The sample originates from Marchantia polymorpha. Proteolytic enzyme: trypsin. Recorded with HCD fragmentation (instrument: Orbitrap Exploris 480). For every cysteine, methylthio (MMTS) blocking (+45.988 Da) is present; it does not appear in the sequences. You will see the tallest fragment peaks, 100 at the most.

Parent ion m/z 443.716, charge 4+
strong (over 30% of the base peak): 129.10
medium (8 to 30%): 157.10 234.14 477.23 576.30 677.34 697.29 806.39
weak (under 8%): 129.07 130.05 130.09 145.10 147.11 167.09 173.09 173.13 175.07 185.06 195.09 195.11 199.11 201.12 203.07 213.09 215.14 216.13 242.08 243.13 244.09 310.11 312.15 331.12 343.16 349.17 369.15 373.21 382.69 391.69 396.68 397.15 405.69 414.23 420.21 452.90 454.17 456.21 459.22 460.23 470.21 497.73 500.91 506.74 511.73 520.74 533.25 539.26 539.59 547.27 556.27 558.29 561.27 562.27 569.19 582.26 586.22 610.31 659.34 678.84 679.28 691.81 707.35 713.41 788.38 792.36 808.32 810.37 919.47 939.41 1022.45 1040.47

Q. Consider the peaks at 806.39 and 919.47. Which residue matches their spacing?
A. That is a gap of 113.08, so it matches leucine or isoleucine (L/I) (residue mass 113.08).

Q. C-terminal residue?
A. K, that is, lysine.

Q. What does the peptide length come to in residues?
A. Peptide length = 18 residues.

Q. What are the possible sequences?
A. GVDSGHGDKIETVGADSK (confidence 99%)

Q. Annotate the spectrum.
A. y1 = 147.11; y2 = 234.14; y3 = 349.17; y4 = 420.21; y5 = 477.23; y6 = 576.30; y7 = 677.34; y8 = 806.39; y9 = 919.47; y12^2+ = 610.31; y13^2+ = 678.84; y13^3+ = 452.90; y14^2+ = 707.35; y15^3+ = 500.91; y16^3+ = 539.26; b2 = 157.10; y1-NH3 = 130.09; y2-H2O = 216.13; y5-H2O = 459.22; y6-H2O = 558.29; y7-H2O = 659.34; y8-H2O = 788.38; a2 = 129.10; internal GA = 129.07; internal GH-CO = 167.09; internal TV-CO = 173.13; internal DS-CO = 175.07; internal DS-H2O = 185.06; internal GH = 195.09; internal TV = 201.12; internal DS = 203.07; internal IE-CO = 215.14; internal IE = 243.13; internal GAD = 244.09; internal HGD = 310.11; internal GADS = 331.12; internal VGAD = 343.16; internal DSGH = 397.15; internal GDKI = 414.23; y16^3+ iso1 = 539.59